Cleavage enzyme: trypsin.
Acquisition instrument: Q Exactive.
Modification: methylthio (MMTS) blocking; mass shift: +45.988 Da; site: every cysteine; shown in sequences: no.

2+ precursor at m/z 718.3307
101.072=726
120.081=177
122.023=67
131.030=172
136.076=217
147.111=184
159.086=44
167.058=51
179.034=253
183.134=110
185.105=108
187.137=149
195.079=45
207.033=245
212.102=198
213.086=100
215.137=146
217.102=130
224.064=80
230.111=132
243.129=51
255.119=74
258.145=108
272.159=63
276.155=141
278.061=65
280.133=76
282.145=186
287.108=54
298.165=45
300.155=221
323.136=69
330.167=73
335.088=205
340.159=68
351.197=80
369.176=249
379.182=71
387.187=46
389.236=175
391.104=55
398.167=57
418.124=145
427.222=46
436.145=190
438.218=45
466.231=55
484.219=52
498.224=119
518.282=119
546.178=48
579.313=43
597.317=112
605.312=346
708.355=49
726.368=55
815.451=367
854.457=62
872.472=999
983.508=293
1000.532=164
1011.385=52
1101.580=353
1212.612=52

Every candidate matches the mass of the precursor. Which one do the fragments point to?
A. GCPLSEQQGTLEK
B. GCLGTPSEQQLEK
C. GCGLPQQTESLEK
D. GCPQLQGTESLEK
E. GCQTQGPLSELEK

(E)
In terms of matched b and y ions, the counts are 3 for A, 3 for B, 4 for C, 4 for D and 10 for E.

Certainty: 99%
Peaks accounted for: y1 at 147.111; y2 at 276.155; y3 at 389.236; y4 at 518.282; y5 at 605.312; y7 at 815.451; y8 at 872.472; y9 at 1000.532; y10 at 1101.580; b3 at 335.088; y2-H2O at 258.145; y8-H2O at 854.457; y9-NH3 at 983.508; y11-NH3 at 1212.612; b4-H2O at 418.124; b5-H2O at 546.178; a2 at 179.034; internal QT-H2O at 212.102; internal QT at 230.111; internal CQ at 278.061; internal LSE at 330.167; immonium Q at 101.072